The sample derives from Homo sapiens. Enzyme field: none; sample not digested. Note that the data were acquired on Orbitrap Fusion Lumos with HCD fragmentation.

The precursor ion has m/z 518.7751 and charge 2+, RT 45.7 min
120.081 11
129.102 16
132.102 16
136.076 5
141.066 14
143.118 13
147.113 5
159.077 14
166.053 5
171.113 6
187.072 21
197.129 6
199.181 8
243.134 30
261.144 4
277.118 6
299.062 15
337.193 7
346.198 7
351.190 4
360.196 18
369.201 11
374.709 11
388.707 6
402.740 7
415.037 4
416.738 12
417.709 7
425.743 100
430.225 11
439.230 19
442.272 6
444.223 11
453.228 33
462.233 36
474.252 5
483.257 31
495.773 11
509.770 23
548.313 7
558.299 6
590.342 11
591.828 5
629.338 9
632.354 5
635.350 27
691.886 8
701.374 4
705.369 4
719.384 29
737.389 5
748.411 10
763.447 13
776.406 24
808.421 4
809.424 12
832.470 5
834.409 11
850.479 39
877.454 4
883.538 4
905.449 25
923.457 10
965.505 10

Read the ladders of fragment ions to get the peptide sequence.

Charge 2+ and m/z 518.7751 put the neutral mass of the precursor at 1035.536 Da.

We read the y series from the C-terminus, starting from water plus a proton (19.018):
y1 132.102: +113.084 = L/I
y2 261.144: +129.042 = E
y 635.350: +374.206 = an unassigned stretch
y 763.447: +128.097 = K
y 850.479: +87.032 = S
y 965.505: +115.026 = D
From the final y ion to the full peptide (MH+): 71.04 = A

b ions read from the N-terminal end; the starting point is a proton (1.007):
b 187.072: +186.065 = tentatively W, or A + D, or E + G, order unknown
b 558.299: +371.227 = an unassigned stretch
b 629.338: +71.039 = A
b 776.406: +147.068 = F
b 905.449: +129.043 = E
How far from the last b ion to MH+ minus water? 113.08 = L/I

Between the cleavages of b 558.299 and y 635.350, by the precursor mass: 156.10 = R

Matched peptide: ADSKRAFEL. Calculated mass: 1035.535 Da. The ladders do not distinguish L from I.

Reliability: 99%
Matched peaks: y1 +L at 132.102 | y2 +E at 261.144 | y5 +RAF at 635.350 | y6 +K at 763.447 | y7 +S at 850.479 | y7²⁺ at 425.743 | y8 +D at 965.505 | y8²⁺ at 483.257 | b2 +AD at 187.072 | b5 +SKR at 558.299 | b6 +A at 629.338 | b7 +F at 776.406 | b7²⁺ at 388.707 | b8 +E at 905.449 | b8²⁺ at 453.228 | y2-H2O at 243.134 | y7-H2O at 832.470 | y7-H2O²⁺ at 416.738 | y8-H2O²⁺ at 474.252 | b8-H2O²⁺ at 444.223 | a2 at 159.077 | a7 at 748.411 | a8 at 877.454 | p-H2O²⁺ at 509.770 | FE internal at 277.118 | immonium F at 120.081